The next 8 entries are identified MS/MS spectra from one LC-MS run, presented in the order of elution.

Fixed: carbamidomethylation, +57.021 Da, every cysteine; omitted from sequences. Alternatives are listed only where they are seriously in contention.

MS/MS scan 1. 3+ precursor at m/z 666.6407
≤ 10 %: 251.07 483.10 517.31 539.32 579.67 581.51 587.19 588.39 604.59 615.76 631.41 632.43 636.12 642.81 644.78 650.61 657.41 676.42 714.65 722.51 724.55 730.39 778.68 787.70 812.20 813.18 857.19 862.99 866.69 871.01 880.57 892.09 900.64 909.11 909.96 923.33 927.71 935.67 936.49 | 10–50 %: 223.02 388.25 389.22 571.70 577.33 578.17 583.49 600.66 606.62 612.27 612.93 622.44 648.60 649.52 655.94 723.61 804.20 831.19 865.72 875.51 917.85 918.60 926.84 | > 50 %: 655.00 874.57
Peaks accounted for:
539.32,y4+
676.42,y5+ +H
804.20,y6+ +Q
517.31,y8++ +TQ
581.51,y9++ +Q
388.25,y9+++
655.00,y10++ +F
723.61,y11++ +H
787.70,y12++ +Q
831.19,y13++ +S
874.57,y14++ +S
583.49,y14+++
251.07,b2+ +YS
730.39,b12++
926.84,b15++ +YTQ
223.02,a2+
Peptide matches:
1. YSSSQHFQTQQHYTQK [99%]
Modifications: none; Explained intensity: 43%; Protein match: Uncharacterized protein (Tb07.27E10.570, Q57ZG1); Neutral mass: 1996.900 Da

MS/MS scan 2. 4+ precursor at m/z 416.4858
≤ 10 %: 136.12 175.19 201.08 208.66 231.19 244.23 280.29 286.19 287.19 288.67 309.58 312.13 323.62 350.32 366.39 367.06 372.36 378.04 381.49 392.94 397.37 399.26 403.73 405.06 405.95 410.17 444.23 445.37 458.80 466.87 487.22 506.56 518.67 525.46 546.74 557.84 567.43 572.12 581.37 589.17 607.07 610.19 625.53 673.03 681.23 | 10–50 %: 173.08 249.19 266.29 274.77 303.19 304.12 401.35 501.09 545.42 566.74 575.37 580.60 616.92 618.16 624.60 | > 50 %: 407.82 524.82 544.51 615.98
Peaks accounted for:
175.19,y1+ +R
303.19,y2+ +Q
487.22,y4+ +AI
366.39,y6++ +PF
501.09,y8++ +LR
544.51,y9++ +S
266.29,b2+ +KH
288.67,b4++ +YF
589.17,b9++
624.60,b10++ +A
286.19,y2-NH3+
249.19,b2-NH3+
401.35,a3+
466.87,b7++ or y11+++
136.12,immonium Y
Peptide matches:
1. KHYFSLRPFAIQR [99%]
Modifications: none; Explained intensity: 33%; Protein match: Ribosomal protein L22p/L17e (Tb07.13M20.680, Q57Y86); Neutral mass: 1661.914 Da

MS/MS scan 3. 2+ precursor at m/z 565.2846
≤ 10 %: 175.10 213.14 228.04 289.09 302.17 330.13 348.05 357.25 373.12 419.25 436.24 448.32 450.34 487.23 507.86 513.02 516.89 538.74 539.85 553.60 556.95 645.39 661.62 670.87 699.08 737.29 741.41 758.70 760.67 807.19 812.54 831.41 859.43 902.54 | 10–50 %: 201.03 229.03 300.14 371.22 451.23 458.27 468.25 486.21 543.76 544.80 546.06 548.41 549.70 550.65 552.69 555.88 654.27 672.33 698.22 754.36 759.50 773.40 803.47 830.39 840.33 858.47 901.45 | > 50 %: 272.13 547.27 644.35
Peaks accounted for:
175.10,y1+ +R
371.22,y3+ +VP
458.27,y4+ +S
644.35,y5+ +W
773.40,y6+ +E
830.39,y7+ +G
901.45,y8+ +A
451.23,y8++
507.86,y9++ +L
229.03,b2+ +DL
300.14,b3+ +A
357.25,b4+ +G
486.21,b5+ +E
672.33,b6+ +W
858.47,b8+ +SV
468.25,b5-H2O+
654.27,b6-H2O+
741.41,b7-H2O+
201.03,a2+
272.13,y2+ or a3+
487.23,b5+ isotope
645.39,y5+ isotope
831.41,y7+ isotope
859.43,b8+ isotope
902.54,y8+ isotope
Peptide matches:
1. DLAGEWSVPR [99%]
Modifications: none; Explained intensity: 55%; Protein match: tRNA/rRNA methyltransferase SpoU type domain-containing protein (Tb08.30K1.330, Q57TV7); Neutral mass: 1128.555 Da

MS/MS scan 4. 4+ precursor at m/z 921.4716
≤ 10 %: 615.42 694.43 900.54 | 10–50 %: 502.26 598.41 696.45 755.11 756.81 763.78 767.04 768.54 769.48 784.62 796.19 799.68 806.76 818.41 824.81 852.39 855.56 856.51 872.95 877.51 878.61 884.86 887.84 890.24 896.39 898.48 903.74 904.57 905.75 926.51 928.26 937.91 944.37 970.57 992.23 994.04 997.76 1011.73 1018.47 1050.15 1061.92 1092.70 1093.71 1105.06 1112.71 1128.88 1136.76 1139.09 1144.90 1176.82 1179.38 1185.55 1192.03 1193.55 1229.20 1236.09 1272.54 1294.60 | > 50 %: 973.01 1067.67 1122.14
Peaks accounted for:
768.54,y7+
855.56,y8+ +S
926.51,y9+ +A
997.76,y10+ +A
1112.71,y11+ +D
900.54,y18++
502.26,b5+
615.42,b6+ +L
992.23,b19++
1185.55,b23++
1236.09,b24++ +T
896.39,b26+++ +TD
1067.67,b32+++
694.43,y6-NH3+
856.51,y8+ isotope
Peptide matches:
1. ASTLELNNPVVTHTAHTPVTLTATTDAASGNIYSSK [90%]
Modifications: none; Explained intensity: 26%; Protein match: Uncharacterized protein (Tb08.28A12.190, Q57WL3); Neutral mass: 3681.857 Da

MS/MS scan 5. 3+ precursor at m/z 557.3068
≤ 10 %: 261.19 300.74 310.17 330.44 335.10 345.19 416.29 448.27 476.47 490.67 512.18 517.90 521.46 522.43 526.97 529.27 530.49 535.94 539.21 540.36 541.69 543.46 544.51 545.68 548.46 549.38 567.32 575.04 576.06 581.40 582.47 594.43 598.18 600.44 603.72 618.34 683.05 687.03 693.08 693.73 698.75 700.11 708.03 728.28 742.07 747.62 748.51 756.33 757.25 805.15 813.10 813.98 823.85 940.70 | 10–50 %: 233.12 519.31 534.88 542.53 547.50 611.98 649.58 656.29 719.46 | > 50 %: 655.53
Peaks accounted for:
335.10,y2+ +CR
448.27,y3+ +L
519.31,y4+ +A
618.34,y5+ +V
719.46,y6+ +T
594.43,b5+
611.98,b11++
Peptide matches:
1. RPNLLEEVTVALCR [98%]
Modifications: only the fixed ones; Explained intensity: 12%; Protein match: Uncharacterized protein (Tb11.02.3000, Q385N5); Neutral mass: 1668.899 Da

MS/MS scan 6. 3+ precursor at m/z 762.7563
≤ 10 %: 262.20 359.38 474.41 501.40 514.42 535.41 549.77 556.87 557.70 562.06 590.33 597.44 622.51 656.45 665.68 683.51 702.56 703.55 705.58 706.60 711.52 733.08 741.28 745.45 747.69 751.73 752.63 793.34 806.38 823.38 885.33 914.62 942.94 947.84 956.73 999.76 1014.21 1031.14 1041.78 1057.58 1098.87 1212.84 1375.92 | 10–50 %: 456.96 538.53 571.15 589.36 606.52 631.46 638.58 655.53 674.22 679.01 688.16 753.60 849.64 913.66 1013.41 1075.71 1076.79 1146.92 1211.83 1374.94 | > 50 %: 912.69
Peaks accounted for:
262.20,y2+ +SR
474.41,y4+ +VL
589.36,y5+ +D
702.56,y6+ +L
1075.71,y9+ +YPL
538.53,y9++
1146.92,y10+ +A
683.51,b6+
1041.78,b9+ +TQE
571.15,b10++ +V
1211.83,b11+ +A
606.52,b11++
793.34,b14++ +YPL
849.64,b15++ +L
1013.41,b18++ +DVL
562.06,b10-H2O++
597.44,b11-H2O++
947.84,b17-H2O++
655.53,a6+
456.96,b8++ or y8++
679.01,b12-H2O++ or y12-H2O++
688.16,y12++ or b12++
912.69,y8+ or b8+
1374.94,y12+ or b12+
590.33,y5+ isotope
703.55,y6+ isotope
1076.79,y9+ isotope
1212.84,b11+ isotope
Peptide matches:
1. YHGLVITQEVAYPLLDVLSR [99%]
Modifications: none; Explained intensity: 60%; Protein match: Uncharacterized protein (Tb07.10C21.370, Q582H8); Neutral mass: 2285.247 Da

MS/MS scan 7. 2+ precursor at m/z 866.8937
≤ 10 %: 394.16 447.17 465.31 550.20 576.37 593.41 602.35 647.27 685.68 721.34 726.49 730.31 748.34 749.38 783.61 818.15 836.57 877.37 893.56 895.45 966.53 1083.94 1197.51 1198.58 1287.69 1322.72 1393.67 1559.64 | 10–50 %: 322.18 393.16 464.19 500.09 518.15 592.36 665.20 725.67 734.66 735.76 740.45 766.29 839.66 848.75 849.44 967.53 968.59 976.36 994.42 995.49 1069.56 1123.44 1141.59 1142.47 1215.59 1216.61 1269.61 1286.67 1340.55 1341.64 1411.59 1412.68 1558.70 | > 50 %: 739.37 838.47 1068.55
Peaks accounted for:
322.18,y2+ +FR
393.16,y3+ +A
464.19,y4+ +A
592.36,y5+ +Q
739.37,y6+ +F
838.47,y7+ +V
967.53,y8+ +E
1068.55,y9+ +T
1215.59,y10+ +F
1286.67,y11+ +A
447.17,b4+
518.15,b5+ +A
665.20,b6+ +F
766.29,b7+ +T
895.45,b8+ +E
994.42,b9+ +V
1141.59,b10+ +F
1340.55,b12+ +QA
1411.59,b13+ +A
1558.70,b14+ +F
721.34,y6-H2O+
1197.51,y10-H2O+
1198.58,y10-NH3+
500.09,b5-H2O+
647.27,b6-H2O+
748.34,b7-H2O+
877.37,b8-H2O+
976.36,b9-H2O+
1123.44,b10-H2O+
1393.67,b13-H2O+
1269.61,b11+ or y11-NH3+
394.16,y3+ isotope
465.31,y4+ isotope
593.41,y5+ isotope
740.45,y6+ isotope
839.66,y7+ isotope
968.59,y8+ isotope
995.49,b9+ isotope
1069.56,y9+ isotope
1216.61,y10+ isotope
1287.69,y11+ isotope
1412.68,b13+ isotope
1559.64,b14+ isotope
Peptide matches:
1. DDDTAFTEVFQAAFR [99%]
Modifications: none; Explained intensity: 85%; Protein match: Kinetoplast polyadenylation/uridylation factor 1 (10C8.390, Q587F7); Neutral mass: 1731.773 Da

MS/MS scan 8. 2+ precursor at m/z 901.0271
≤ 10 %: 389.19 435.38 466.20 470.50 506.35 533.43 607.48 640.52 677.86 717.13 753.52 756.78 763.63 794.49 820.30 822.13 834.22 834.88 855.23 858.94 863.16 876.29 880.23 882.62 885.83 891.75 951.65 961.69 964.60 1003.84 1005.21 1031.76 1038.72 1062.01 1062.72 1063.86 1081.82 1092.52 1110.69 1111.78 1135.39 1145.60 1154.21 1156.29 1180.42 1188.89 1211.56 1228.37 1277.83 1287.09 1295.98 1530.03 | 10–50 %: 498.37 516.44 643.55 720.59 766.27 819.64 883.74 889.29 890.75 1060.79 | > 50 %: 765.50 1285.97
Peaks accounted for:
435.38,y3+ +LFR
506.35,y4+ +A
607.48,y5+ +T
720.59,y6+ +L
819.64,y7+ +V
890.75,y8+ +A
1003.84,y9+ +L
1060.79,y10+ +G
1188.89,y11+ +Q
1285.97,y12+ +P
643.55,y12++
717.13,y13++ +F
1530.03,y14+ +P
765.50,y14++
822.13,y15++ +L
516.44,b5+
1081.82,b11+
1295.98,b13+ +LT
498.37,b5-H2O+
964.60,b10-H2O+
1063.86,b11-H2O+
1277.83,b13-H2O+
883.74,a9+
891.75,y8+ isotope
1287.09,y12+ isotope
Peptide matches:
1. GTLPFPQGLAVLTALFR [90%]
Modifications: none; Explained intensity: 65%; Protein match: Uncharacterized protein (Tb09.160.3260, Q38F77); Neutral mass: 1800.040 Da

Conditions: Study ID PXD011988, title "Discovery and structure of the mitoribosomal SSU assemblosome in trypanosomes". Species sampled: Trypanosoma brucei brucei TREU927. Reduction (TCEP), alkylation (iodoacetamide), Lys-C and trypsin digestion, Sep-Pak tC18 cleanup; LC-MS/MS on LTQ Orbitrap Elite, 120,000 resolution MS1, ion trap fragmentation. Protein cleavage by trypsin. Tandem mass spectra were obtained on LTQ Orbitrap Elite. The fragment scans are low resolution (about ±0.5 m/z).